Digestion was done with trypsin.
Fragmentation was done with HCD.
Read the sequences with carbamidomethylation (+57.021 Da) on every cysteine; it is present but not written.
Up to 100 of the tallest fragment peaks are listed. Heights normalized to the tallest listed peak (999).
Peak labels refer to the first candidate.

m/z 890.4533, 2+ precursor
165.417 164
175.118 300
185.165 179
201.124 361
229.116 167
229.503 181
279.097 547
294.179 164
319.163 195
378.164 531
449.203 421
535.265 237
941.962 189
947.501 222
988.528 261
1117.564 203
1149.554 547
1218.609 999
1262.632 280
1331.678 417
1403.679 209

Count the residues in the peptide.
Length: 15 residues.

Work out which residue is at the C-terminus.
Lysine, symbol K.

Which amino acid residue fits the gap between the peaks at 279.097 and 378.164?
The match is valine (V): gap 99.067, residue mass 99.068.

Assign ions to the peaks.
* 988.53 = y8+
* 1117.56 = y9+ +E
* 1218.61 = y10+ +T
* 1331.68 = y11+ +I
* 279.10 = b2+ +YD
* 378.16 = b3+ +V
* 449.20 = b4+ +A

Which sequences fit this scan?
YDVAITEDELEELLK
ID confidence: 99%

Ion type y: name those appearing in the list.
y8, y9, y10 and y11.

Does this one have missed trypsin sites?
It has none.

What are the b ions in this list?
b2, b3 and b4.

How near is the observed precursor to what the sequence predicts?
We calculate m/z 890.4486, so the error is +5.3 ppm.